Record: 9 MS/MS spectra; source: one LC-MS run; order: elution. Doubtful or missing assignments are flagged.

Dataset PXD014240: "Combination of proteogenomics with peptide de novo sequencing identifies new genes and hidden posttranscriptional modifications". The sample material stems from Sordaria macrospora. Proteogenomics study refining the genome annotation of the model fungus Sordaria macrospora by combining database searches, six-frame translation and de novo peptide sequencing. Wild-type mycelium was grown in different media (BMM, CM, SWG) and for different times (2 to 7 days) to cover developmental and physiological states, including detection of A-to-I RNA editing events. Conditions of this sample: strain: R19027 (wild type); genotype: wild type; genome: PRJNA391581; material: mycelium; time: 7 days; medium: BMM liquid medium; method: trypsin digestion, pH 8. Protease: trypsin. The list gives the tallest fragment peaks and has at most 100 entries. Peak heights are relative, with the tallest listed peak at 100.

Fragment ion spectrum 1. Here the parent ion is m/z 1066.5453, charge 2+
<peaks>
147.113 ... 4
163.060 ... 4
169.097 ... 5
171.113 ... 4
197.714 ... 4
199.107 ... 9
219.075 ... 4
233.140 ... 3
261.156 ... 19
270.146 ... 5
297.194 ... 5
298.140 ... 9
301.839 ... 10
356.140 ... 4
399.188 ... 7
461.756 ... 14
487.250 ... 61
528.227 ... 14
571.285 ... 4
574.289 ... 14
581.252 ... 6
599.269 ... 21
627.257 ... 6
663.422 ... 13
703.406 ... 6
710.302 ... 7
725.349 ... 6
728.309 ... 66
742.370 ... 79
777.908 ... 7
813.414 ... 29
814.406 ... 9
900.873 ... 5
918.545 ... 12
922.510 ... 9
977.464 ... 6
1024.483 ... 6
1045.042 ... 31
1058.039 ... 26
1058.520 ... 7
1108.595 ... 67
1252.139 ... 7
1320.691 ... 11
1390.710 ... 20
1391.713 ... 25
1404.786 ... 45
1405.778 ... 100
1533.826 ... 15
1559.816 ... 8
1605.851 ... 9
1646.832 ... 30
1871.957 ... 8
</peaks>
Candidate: TPAEEAEPAKPVVAPASPENK 0.99
Backbone bonds with an ion: 13 of 20 | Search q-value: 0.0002 | From protein: HMG box domain-containing protein (SMACR_02857, A0A8S8ZTQ2)
Peak labels:
- 147.11: y1
- 169.10: PA internal
- 171.11: a2
- 199.11: b2
- 261.16: y2
- 270.15: b3
- 297.19: PAK internal
- 298.14: PAE internal
- 399.19: b4
- 487.25: y4
- 528.23: b5
- 574.29: y5
- 581.25: b6-H2O
- 599.27: b6
- 710.30: b7-H2O
- 725.35: y7-NH3
- 728.31: b7
- 742.37: y7
- 813.41: y8
- 814.41: b17-H2O(2+)
- 1024.48: b10
- 1058.04: parent-NH3(2+)
- 1108.60: y11
- 1390.71: b14
- 1391.71: b14 13C
- 1404.79: y14
- 1533.83: y15
- 1871.96: b19

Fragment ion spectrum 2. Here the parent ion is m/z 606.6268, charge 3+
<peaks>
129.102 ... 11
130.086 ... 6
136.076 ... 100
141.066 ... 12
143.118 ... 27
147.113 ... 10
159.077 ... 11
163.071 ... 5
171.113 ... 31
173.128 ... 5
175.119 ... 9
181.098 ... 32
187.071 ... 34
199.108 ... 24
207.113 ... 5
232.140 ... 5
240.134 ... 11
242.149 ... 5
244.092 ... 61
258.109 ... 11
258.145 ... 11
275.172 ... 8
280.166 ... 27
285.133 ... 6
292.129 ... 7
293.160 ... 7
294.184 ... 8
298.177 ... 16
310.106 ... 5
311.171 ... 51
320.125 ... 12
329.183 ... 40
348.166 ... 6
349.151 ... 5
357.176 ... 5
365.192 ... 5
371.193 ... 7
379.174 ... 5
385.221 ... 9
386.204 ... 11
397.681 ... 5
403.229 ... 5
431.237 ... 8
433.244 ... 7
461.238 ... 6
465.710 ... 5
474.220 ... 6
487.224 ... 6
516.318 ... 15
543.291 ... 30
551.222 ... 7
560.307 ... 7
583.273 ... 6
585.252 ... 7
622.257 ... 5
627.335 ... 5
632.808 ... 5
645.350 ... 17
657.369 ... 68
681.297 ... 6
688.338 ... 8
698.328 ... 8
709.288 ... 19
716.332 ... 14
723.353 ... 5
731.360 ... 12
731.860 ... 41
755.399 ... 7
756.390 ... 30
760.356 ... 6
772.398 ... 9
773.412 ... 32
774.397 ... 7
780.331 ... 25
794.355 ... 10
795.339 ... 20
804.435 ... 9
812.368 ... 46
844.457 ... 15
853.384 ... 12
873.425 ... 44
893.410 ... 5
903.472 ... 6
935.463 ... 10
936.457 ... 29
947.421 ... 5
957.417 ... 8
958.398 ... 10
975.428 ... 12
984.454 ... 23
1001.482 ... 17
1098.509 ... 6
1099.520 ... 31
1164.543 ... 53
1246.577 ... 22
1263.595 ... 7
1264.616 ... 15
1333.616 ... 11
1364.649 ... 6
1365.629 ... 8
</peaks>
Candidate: ADGIPTVYQGQEQHFK 0.90
Backbone bonds with an ion: 12 of 15 | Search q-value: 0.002 | From protein: alpha-amylase (SMACR_03618, A0A8S9A1M9)
Peak labels:
- 129.10: y1-H2O
- 130.09: y1-NH3
- 136.08: immonium Y
- 147.11: y1
- 159.08: a2
- 187.07: b2
- 244.09: b3
- 280.17: PTV-H2O internal
- 294.18: y2
- 298.18: PTV internal
- 329.18: a4
- 349.15: YQG internal
- 357.18: b4
- 431.24: y3
- 461.24: PTVY internal
- 688.34: y5
- 731.36: y12(2+)
- 873.43: y7
- 984.45: y8-NH3
- 1001.48: y8
- 1164.54: y9
- 1246.58: y10-NH3
- 1263.60: y10
- 1364.65: y11

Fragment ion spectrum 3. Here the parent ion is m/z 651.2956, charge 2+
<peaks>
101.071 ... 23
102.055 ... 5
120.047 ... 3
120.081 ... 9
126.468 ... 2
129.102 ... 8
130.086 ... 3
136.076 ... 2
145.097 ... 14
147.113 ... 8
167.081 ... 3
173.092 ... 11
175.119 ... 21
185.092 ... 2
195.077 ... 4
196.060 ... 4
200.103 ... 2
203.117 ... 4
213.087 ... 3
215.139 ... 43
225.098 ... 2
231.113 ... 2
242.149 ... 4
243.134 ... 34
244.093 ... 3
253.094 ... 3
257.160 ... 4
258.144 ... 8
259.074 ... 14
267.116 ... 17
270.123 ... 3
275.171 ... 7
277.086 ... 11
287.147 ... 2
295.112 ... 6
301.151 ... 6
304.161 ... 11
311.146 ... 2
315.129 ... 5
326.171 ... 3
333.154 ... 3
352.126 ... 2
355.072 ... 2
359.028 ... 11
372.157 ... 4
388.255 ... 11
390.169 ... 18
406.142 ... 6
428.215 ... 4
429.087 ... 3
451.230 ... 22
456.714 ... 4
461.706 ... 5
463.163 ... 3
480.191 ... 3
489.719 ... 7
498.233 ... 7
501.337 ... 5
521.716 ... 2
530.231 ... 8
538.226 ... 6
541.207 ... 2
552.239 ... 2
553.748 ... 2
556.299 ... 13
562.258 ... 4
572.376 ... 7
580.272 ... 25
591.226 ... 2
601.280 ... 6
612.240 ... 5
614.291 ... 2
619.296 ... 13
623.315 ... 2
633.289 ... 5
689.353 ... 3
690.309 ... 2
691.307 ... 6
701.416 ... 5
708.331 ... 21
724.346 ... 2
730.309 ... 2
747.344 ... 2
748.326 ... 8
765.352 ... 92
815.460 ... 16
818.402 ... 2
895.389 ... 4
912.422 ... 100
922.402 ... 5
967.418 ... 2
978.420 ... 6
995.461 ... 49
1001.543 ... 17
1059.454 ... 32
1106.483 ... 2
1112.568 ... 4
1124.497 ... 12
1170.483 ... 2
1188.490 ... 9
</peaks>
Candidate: IEM(ox)FGQEFER 0.99
Backbone bonds with an ion: 9 of 9 | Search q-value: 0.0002 | From protein: leucine--tRNA ligase (SMACR_08166, A0A8S8ZKG9)
Peak labels:
- 101.07: immonium Q
- 102.06: immonium E
- 120.08: immonium F
- 175.12: y1
- 215.14: a2
- 243.13: b2
- 259.07: EM(ox)-H2O internal
- 267.12: M(ox)F-CO internal
- 277.09: EM(ox) internal
- 295.11: M(ox)F internal
- 304.16: y2
- 315.13: GQE internal
- 326.17: b3-CH4SO
- 333.15: FGQ internal
- 372.16: b3-H2O
- 390.17: b3
- 451.23: y3
- 456.71: y7(2+)
- 480.19: M(ox)FGQ internal
- 498.23: y8-CH4SO(2+)
- 521.72: y8-NH3(2+)
- 530.23: y8(2+)
- 562.26: y4-H2O
- 580.27: y4
- 619.30: parent-CH4SO(2+)
- 691.31: y5-NH3
- 708.33: y5
- 747.34: y6-H2O
- 748.33: y6-NH3
- 765.35: y6
- 895.39: y7-NH3
- 912.42: y7
- 995.46: y8-CH4SO
- 1059.45: y8
- 1124.50: y9-CH4SO
- 1170.48: y9-H2O
- 1188.49: y9

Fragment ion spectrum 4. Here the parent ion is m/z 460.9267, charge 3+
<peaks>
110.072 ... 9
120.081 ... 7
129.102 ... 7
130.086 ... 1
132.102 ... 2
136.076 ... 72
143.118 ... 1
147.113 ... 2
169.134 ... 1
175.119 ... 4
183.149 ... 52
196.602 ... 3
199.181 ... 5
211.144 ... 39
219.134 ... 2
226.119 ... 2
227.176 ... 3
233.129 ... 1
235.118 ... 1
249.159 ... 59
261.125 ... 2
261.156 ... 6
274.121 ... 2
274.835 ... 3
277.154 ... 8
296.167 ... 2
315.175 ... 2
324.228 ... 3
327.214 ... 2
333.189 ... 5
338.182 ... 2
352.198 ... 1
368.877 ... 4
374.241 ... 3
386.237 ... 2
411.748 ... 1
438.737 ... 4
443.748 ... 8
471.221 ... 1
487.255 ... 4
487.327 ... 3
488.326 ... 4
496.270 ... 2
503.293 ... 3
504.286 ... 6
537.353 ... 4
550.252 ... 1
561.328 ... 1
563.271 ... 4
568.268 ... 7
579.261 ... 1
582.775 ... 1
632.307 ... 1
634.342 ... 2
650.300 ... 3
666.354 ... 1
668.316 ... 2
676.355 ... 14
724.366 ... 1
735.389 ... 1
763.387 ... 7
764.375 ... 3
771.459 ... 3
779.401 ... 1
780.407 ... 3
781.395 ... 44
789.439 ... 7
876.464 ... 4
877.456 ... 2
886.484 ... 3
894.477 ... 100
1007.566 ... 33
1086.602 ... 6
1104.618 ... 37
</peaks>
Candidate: IYPLIGRPHDSL 0.99
Backbone bonds with an ion: 10 of 11 | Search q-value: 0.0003 | From protein: Glutaminase A (SMACR_02525, A0A8S8ZQD4)
Peak labels:
- 110.07: immonium H
- 132.10: y1
- 136.08: immonium Y
- 183.15: PL-CO internal
- 199.18: LI-CO internal
- 211.14: PL internal
- 219.13: y2
- 227.18: LI internal
- 233.13: YP-CO internal
- 235.12: PH internal
- 249.16: a2
- 261.13: YP internal
- 277.15: b2
- 324.23: PLI internal
- 327.21: IGR internal
- 368.88: y10(3+)
- 438.74: y8-H2O(2+)
- 471.22: y4
- 504.29: y9(2+)
- 537.35: PLIGR internal
- 568.27: y5
- 634.34: y11(2+)
- 724.37: y6
- 763.39: y7-H2O
- 764.38: y7-NH3
- 781.40: y7
- 876.46: y8-H2O
- 877.46: y8-NH3
- 894.48: y8
- 1007.57: y9
- 1086.60: y10-H2O
- 1104.62: y10

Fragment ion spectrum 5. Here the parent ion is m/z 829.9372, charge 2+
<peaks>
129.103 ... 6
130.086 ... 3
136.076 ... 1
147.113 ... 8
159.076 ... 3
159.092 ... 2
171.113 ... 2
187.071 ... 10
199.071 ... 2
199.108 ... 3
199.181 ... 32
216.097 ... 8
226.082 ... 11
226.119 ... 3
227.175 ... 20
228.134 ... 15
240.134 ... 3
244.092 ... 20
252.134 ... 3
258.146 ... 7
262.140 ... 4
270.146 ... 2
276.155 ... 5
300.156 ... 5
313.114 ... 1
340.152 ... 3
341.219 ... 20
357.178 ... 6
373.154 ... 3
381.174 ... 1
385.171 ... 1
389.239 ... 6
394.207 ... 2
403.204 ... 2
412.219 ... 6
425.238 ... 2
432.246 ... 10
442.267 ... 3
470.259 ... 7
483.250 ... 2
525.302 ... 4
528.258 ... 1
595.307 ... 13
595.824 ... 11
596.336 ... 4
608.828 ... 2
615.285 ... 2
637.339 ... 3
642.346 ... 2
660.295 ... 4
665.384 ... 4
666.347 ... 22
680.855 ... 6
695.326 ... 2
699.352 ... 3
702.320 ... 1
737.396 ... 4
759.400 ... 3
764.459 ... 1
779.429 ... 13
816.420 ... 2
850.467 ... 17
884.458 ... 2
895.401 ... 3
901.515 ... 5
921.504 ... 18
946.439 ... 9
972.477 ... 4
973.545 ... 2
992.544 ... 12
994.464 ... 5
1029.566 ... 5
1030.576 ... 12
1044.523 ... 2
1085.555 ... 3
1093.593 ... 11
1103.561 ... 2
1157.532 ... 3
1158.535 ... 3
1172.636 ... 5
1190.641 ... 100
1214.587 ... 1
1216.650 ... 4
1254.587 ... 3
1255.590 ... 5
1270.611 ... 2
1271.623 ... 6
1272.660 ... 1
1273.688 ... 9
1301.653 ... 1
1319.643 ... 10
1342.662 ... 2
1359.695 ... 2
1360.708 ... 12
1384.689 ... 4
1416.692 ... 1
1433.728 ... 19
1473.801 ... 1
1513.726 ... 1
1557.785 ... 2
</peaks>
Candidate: DALSGWGAHVYIIEK 0.90
Backbone bonds with an ion: 11 of 14 | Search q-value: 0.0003 | From protein: Proteasome component PUP3 (SMACR_04582, A0A8S9A1E6)
Peak labels:
- 129.10: y1-H2O
- 130.09: y1-NH3
- 136.08: immonium Y
- 147.11: y1
- 159.08: a2
- 159.09: immonium W
- 187.07: b2
- 258.15: y2-H2O
- 276.16: y2
- 300.16: b3
- 389.24: y3
- 665.38: y5
- 764.46: y6
- 895.40: b9
- 901.52: y7
- 994.46: b10
- 1029.57: y9
- 1157.53: b11
- 1158.54: b11 13C
- 1270.61: b12
- 1272.66: y11
- 1342.66: y12-NH3
- 1359.70: y12

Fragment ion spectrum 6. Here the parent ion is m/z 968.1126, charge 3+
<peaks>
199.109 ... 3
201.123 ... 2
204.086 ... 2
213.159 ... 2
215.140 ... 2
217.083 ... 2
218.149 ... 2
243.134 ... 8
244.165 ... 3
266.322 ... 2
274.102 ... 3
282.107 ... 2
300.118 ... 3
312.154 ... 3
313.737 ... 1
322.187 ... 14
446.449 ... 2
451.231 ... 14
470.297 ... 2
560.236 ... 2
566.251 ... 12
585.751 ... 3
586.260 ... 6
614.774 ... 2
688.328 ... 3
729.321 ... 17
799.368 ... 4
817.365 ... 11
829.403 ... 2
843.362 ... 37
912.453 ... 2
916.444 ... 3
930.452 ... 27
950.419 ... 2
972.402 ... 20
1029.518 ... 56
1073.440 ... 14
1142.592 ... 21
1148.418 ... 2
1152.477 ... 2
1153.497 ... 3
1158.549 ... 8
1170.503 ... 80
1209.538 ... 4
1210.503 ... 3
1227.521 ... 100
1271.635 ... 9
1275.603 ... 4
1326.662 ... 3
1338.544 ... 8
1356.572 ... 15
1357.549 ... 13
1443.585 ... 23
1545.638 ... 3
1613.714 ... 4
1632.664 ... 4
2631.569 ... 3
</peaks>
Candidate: LSDD(-h2o)FKEIVIESTSEGPTENYDEFR 0.40; LSD(-h2o)DFKEIVIESTSEGPTENYDEFR 0.40
Peak labels (first sequence):
- 199.11: PT internal
- 201.12: b2
- 213.16: IV internal
- 215.14: EI-CO internal
- 217.08: ES internal
- 243.13: EI internal
- 274.10: SEG internal
- 322.19: y2
- 451.23: y3
- 470.30: KEIV internal
- 560.24: b5
- 566.25: y4
- 585.75: y9(2+)
- 688.33: b6
- 729.32: y5
- 799.37: b7-H2O
- 817.37: b7
- 829.40: b15-H2O(2+)
- 843.36: y6
- 912.45: b8-H2O
- 930.45: b8
- 972.40: y7
- 1029.52: b9
- 1073.44: y8
- 1142.59: b10
- 1152.48: y9-H2O
- 1153.50: y9-NH3
- 1170.50: y9
- 1209.54: y10-H2O
- 1210.50: y10-NH3
- 1227.52: y10
- 1271.64: b11
- 1338.54: y11-H2O
- 1356.57: y11
- 1443.59: y12

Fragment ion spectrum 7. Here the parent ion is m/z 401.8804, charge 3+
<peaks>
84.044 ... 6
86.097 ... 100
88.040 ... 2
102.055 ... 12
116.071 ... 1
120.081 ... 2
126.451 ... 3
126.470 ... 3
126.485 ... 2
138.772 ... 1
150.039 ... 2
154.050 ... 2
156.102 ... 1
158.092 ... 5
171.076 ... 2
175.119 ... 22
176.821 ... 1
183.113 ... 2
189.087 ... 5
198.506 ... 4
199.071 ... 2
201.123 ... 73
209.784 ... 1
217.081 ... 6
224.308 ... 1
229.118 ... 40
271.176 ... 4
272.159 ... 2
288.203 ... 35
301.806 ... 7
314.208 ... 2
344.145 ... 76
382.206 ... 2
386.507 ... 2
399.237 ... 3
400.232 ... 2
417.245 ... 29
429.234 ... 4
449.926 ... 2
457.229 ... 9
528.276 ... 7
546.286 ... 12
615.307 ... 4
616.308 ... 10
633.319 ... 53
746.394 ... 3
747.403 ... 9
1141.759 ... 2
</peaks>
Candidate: DLDIISEELR with an M+1 precursor 0.99
Backbone bonds with an ion: 8 of 9 | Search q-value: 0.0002 | From protein: Obg-like ATPase 1 (SMACR_04940, A0A8S8ZFH1)
Peak labels:
- 84.04: immonium E-H2O
- 86.10: immonium L/I
- 88.04: a1
- 102.06: immonium E
- 158.09: y1-NH3
- 175.12: y1
- 189.09: SE-CO internal
- 199.07: SE-H2O internal
- 201.12: a2
- 217.08: SE internal
- 229.12: b2
- 271.18: y2-NH3
- 288.20: y2
- 314.21: IIS internal
- 344.15: b3
- 399.24: y3-H2O
- 417.25: y3
- 429.23: a4
- 457.23: b4
- 528.28: y4-H2O
- 546.29: y4
- 615.31: y5-H2O
- 616.31: y5-H2O 13C
- 633.32: y5

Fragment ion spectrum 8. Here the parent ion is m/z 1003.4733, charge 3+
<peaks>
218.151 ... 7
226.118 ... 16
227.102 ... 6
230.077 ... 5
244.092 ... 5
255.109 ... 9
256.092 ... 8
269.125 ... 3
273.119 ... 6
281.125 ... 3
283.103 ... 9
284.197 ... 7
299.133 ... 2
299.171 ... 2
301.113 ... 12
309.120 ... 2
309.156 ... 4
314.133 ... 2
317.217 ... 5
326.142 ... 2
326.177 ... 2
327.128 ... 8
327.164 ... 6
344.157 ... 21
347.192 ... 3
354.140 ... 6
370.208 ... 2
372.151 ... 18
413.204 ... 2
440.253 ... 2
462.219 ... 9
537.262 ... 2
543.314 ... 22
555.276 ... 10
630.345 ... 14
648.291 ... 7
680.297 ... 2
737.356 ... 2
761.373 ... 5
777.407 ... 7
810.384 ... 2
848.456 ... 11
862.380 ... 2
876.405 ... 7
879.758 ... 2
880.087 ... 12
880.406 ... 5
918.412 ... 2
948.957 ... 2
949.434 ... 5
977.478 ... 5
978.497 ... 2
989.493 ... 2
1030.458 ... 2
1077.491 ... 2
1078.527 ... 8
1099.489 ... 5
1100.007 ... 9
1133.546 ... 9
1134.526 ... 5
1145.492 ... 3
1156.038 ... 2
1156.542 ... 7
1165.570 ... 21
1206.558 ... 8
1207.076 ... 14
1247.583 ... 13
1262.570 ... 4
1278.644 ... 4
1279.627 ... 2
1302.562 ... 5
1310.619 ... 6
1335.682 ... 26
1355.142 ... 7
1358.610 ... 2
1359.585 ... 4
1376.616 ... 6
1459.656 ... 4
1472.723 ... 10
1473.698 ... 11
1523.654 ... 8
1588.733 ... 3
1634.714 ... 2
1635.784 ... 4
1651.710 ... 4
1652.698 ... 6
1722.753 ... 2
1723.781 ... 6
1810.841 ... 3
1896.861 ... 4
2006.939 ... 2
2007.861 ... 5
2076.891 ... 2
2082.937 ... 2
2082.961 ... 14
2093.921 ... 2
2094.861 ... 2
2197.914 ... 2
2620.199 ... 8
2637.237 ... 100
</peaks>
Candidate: GN(deam)GAAPQTIDWSSSYHGLSTEAFSPEVAK 0.90
Backbone bonds with an ion: 21 of 28 | From protein: Mitochondrial genome maintenance protein MGM101 (SMACR_00727, A0A8S8ZY26)
Peak labels:
- 218.15: y2
- 226.12: PQ internal
- 227.10: PE internal
- 230.08: b3
- 244.09: N(deam)GA internal
- 273.12: a4
- 283.10: b4-H2O
- 301.11: b4
- 309.16: PQT-H2O internal
- 314.13: SPE internal
- 317.22: y3
- 327.16: PQT internal
- 344.16: a5
- 354.14: b5-H2O
- 372.15: b5
- 413.20: SPEV internal
- 543.31: y5
- 555.28: PQTID internal
- 630.35: y6
- 680.30: b8-H2O
- 777.41: y7
- 848.46: y8
- 948.96: y18(2+)
- 977.48: y9
- 1078.53: y10
- 1099.49: y20(2+)
- 1156.04: y21(2+)
- 1165.57: y11
- 1206.56: y22(2+)
- 1278.64: y12
- 1310.62: y24-NH3(2+)
- 1335.68: y13
- 1472.72: y14
- 1635.78: y15
- 1896.86: y18
- 2082.96: y19
- 2620.20: y24-NH3
- 2637.24: y24

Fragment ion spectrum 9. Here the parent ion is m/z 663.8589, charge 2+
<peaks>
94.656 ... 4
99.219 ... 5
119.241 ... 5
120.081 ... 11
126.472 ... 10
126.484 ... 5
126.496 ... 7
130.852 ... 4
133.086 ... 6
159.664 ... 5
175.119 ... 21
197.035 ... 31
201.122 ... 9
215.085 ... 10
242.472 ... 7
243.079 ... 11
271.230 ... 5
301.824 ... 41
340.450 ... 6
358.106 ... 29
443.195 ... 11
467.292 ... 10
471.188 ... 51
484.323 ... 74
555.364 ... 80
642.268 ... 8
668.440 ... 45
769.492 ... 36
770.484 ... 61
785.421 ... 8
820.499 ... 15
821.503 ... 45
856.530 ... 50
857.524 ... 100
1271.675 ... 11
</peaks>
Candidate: C(pyrocam)VDLSTLAPLVR 0.75
Peak labels:
- 175.12: y1
- 201.12: LS internal
- 215.09: a2
- 243.08: b2
- 358.11: b3
- 443.20: a4
- 467.29: y4-NH3
- 471.19: b4
- 484.32: y4
- 555.36: y5
- 668.44: y6
- 769.49: y7
- 856.53: y8